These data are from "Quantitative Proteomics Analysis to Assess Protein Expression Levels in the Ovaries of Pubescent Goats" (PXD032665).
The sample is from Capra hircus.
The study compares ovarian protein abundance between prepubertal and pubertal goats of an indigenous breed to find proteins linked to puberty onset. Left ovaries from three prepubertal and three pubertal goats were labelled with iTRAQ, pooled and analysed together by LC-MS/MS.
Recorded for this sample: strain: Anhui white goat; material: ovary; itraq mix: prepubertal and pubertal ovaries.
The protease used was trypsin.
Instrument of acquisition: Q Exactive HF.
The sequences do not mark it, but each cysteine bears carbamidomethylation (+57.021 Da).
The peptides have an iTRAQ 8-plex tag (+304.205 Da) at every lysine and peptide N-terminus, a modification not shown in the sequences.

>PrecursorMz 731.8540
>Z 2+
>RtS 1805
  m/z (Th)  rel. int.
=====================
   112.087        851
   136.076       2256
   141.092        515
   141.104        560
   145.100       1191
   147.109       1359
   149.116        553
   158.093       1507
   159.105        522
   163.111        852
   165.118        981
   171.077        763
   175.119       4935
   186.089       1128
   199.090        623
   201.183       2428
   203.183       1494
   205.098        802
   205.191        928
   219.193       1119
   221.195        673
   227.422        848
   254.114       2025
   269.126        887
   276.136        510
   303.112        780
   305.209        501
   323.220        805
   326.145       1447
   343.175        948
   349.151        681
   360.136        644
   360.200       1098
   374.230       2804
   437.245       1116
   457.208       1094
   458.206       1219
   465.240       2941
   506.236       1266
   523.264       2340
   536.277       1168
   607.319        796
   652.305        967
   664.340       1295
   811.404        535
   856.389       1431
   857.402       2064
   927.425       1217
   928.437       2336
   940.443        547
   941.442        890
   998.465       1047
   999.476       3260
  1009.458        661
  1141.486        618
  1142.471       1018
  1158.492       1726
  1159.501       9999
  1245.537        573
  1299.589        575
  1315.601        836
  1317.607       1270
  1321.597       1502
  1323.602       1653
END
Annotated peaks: 175.12 y1 +R | 360.20 y3 +GQ | 523.26 y4 +Y | 652.31 y5 +E | 856.39 y7 +GF | 927.43 y8 +A | 998.47 y9 +A | 465.24 b1 +C | 536.28 b2 +A | 607.32 b3 +A | 664.34 b4 +G | 811.40 b5 +F | 940.44 b6 +E | 158.09 y1-NH3 | 343.18 y3-NH3 | 506.24 y4-NH3 | 437.25 a1 | 276.14 AGF internal | 349.15 YGQ internal | 112.09 immonium R-NH3 | 136.08 immonium Y | 305.21 cleaved tag
Likeliest peptide: CAAGFEYGQR
P(correct): 0.99
Modified residues: only the fixed ones; Chemical formula: C56[13C]7H95N18[15N]O19S; Calculated mass: 1461.6978 Da; Share of listed intensity explained: 34%; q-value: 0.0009; Source protein: Complement factor H (CFH, A0A452FF76); Position in protein: 237-246; Residues the ladder does not order: G8-Q9